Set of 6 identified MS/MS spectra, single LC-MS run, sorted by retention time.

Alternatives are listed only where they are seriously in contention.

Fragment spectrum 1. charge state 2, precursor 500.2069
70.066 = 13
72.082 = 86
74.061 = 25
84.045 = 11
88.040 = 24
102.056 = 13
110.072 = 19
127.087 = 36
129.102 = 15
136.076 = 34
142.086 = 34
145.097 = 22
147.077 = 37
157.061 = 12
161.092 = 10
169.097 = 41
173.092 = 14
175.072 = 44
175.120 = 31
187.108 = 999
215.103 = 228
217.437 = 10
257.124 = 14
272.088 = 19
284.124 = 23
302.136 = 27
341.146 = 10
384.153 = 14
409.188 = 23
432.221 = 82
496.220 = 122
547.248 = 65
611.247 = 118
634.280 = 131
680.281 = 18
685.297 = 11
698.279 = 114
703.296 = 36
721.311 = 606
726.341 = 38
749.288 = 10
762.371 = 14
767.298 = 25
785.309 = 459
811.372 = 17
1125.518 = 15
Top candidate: DVSSDSSM[Oxidation]R - 0.99
Molecular formula: C36H62N12O19S
Precursor mass error: +1.8 ppm
Cleavages seen: 6 of 8
Ion assignments:
72.082,immonium V
88.040,a_1
147.077,int(SS-CO)
157.061,int(SS-H2O)
175.072,int(SS)
175.120,y_1
187.108,a_2
215.103,b_2
284.124,b_3-H2O
302.136,b_3
384.153,y_7-H2O²⁺
409.188,y_3
432.221,y_4-CH4SO
496.220,y_4
547.248,y_5-CH4SO
611.247,y_5
634.280,y_6-CH4SO
698.279,y_6
721.311,y_7-CH4SO
767.298,y_7-H2O
785.309,y_7

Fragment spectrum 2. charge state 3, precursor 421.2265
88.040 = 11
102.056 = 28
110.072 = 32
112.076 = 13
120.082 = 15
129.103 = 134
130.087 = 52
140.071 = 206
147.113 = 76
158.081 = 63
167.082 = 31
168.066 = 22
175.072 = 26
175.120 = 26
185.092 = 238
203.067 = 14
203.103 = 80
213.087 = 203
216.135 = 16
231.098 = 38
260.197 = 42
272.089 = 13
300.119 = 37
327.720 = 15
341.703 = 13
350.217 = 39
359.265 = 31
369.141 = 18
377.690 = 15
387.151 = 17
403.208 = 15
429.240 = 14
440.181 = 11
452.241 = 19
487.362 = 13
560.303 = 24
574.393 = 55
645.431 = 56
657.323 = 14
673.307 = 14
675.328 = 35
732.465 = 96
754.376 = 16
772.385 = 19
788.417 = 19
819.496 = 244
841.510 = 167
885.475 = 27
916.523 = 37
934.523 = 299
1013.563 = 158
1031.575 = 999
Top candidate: ETPDSSASKVLK - 0.99
Molecular formula: C53H92N14O21
Precursor mass error: +1.2 ppm
Cleavages seen: 10 of 11
Ion assignments:
88.040,immonium D
102.056,a_1
129.103,y_1-H2O
130.087,y_1-NH3
147.113,y_1
175.072,int(SS)
203.067,int(DS)
203.103,a_2
213.087,b_2-H2O
216.135,int(SK)
231.098,b_2
260.197,y_2
300.119,int(PDS)
359.265,y_3
387.151,int(PDSS)
487.362,y_4
574.393,y_5
645.431,y_6
732.465,y_7
819.496,y_8
934.523,y_9
1013.563,y_10-H2O
1031.575,y_10

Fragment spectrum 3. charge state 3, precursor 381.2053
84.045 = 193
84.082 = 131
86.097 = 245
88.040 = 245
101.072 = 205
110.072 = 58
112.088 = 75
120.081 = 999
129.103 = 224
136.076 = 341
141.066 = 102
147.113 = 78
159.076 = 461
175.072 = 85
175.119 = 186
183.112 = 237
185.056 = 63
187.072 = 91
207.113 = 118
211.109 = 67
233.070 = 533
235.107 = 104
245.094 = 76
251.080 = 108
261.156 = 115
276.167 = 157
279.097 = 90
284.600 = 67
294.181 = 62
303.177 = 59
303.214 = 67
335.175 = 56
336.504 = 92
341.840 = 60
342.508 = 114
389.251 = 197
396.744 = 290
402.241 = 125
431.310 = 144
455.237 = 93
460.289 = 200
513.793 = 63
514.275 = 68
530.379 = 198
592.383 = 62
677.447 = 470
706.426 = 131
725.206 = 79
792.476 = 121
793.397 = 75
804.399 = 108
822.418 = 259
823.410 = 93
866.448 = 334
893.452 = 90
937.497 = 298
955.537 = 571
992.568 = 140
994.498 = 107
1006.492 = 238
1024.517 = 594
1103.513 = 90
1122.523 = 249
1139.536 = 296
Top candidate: DAYDFVKRK - 0.99
Molecular formula: C52H80N14O15
Precursor mass error: +1.1 ppm
Cleavages seen: 8 of 8
Ion assignments:
84.082,immonium K-NH3
88.040,a_1
112.088,immonium R-NH3
120.081,immonium F
129.103,y_1-H2O
136.076,immonium Y
147.113,y_1
159.076,a_2
187.072,b_2
303.214,y_2
396.744,y_6²⁺
431.310,y_3
513.793,y_8²⁺
530.379,y_4
677.447,y_5
792.476,y_6
955.537,y_7

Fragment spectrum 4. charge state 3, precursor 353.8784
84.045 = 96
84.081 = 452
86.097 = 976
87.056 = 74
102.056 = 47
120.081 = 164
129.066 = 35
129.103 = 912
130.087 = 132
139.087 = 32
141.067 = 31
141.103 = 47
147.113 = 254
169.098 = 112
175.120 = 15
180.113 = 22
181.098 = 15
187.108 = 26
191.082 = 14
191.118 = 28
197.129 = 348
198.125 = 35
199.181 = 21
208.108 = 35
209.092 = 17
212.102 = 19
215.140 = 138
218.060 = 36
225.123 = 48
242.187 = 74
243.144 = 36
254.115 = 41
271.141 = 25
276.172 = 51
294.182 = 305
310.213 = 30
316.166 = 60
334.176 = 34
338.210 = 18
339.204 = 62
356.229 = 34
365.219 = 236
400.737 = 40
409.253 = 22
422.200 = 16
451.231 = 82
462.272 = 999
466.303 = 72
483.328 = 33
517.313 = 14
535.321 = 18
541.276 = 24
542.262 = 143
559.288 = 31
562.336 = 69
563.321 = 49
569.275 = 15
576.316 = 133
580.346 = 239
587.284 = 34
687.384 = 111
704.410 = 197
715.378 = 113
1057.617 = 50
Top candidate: ELIKNPAFK - 0.99
Molecular formula: C50H82N12O13
Precursor mass error: +0.9 ppm
Cleavages seen: 7 of 8
Ion assignments:
84.045,immonium E-H2O
84.081,immonium K-NH3
86.097,immonium L/I
87.056,immonium N
102.056,a_1
120.081,immonium F
129.103,y_1-H2O
130.087,y_1-NH3
141.103,int(PA-CO)
147.113,y_1
169.098,int(PA)
212.102,int(NP)
215.140,a_2
225.123,b_2-H2O
242.187,int(IK)
243.144,int(KN)
276.172,y_2-H2O
294.182,y_2
316.166,int(PAF)
338.210,b_3-H2O
339.204,b_6-H2O²⁺
356.229,int(IKN)
365.219,y_3
400.737,y_7-NH3²⁺
409.253,y_7²⁺
462.272,y_4
466.303,b_4-H2O
559.288,y_5-NH3
576.316,y_5
580.346,b_5-H2O
687.384,y_6-NH3
704.410,y_6

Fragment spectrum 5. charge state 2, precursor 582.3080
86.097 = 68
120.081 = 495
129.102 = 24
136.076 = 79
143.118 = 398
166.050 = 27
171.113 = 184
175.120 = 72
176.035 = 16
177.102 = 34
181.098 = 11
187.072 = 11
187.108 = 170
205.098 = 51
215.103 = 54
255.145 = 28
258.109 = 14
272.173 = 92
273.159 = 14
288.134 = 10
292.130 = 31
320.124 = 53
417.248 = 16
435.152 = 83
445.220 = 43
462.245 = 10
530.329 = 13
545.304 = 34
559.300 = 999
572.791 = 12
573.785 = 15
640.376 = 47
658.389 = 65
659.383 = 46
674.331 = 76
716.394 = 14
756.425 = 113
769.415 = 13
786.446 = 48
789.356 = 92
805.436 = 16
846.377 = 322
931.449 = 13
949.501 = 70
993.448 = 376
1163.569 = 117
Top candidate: DVYQLQELR - 0.99
Molecular formula: C51H82N14O17
Precursor mass error: +2.8 ppm
Cleavages seen: 6 of 8
Ion assignments:
86.097,immonium L/I
136.076,immonium Y
175.120,y_1
187.108,a_2
215.103,b_2
273.159,y_4²⁺
417.248,y_3
545.304,y_4
573.785,precursor-NH3²⁺
640.376,y_5-H2O
658.389,y_5
769.415,y_6-NH3
786.446,y_6
949.501,y_7

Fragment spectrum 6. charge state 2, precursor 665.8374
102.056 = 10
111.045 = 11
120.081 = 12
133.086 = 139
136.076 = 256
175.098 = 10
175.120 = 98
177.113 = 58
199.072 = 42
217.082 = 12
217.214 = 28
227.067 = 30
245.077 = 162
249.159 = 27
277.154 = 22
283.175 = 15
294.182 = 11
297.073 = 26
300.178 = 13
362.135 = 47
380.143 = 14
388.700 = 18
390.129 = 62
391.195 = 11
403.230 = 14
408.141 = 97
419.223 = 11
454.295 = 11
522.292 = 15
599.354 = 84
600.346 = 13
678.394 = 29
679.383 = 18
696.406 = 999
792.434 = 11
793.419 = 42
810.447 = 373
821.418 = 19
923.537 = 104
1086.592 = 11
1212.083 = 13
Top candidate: EDYLNPPVIDR - 0.99
Molecular formula: C59H91N15O20
Precursor mass error: +2.8 ppm
Cleavages seen: 7 of 10
Ion assignments:
102.056,a_1
136.076,immonium Y
175.120,y_1
217.082,a_2
227.067,b_2-H2O
245.077,b_2
249.159,int(YL-CO)
277.154,int(YL)
294.182,int(PPV)
300.178,y_5²⁺
380.143,a_3
390.129,b_3-H2O
391.195,int(YLN)
403.230,y_3
408.141,b_3
522.292,int(PPVID)
599.354,y_5
678.394,y_6-H2O
679.383,y_6-NH3
696.406,y_6
792.434,y_7-H2O
793.419,y_7-NH3
810.447,y_7
923.537,y_8
1086.592,y_9

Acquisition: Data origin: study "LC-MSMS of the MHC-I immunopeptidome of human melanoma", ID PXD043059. Organism: Homo sapiens. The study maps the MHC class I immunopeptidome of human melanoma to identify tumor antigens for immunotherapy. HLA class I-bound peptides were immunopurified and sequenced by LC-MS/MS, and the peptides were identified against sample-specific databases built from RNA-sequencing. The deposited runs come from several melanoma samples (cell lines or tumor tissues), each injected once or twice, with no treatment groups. The peptides were analyzed without enzymatic digestion. The mass spectrometer used for acquisition was orbitrap.